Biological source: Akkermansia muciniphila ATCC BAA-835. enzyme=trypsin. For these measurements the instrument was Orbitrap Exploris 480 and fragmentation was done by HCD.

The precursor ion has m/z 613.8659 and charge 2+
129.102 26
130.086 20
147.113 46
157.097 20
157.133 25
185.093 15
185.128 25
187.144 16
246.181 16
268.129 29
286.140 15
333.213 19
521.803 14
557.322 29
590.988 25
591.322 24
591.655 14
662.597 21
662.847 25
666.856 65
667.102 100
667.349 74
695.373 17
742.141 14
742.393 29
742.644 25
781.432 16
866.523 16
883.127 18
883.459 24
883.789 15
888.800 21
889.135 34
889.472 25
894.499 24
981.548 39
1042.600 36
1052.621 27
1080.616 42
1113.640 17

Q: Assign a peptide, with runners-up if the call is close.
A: LAGSARPQISVK - 99%

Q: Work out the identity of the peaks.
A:
mz,ion
147.113,y1
246.181,y2
333.213,y3
1042.600,y10
521.803,y10 2+
1113.640,y11
557.322,y11 2+
185.128,b2
781.432,b8
981.548,b10
1080.616,b11
129.102,y1-H2O
130.086,y1-NH3
157.133,a2
1052.621,a11

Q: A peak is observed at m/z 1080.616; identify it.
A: The signal at m/z 1080.616 is annotated b11: the first 11 residues (LAGSARPQISV), charge 1+.

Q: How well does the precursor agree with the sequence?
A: Calculation gives m/z 613.8644, hence an error of +2.4 ppm.

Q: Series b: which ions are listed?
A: b2, b8, b10 and b11.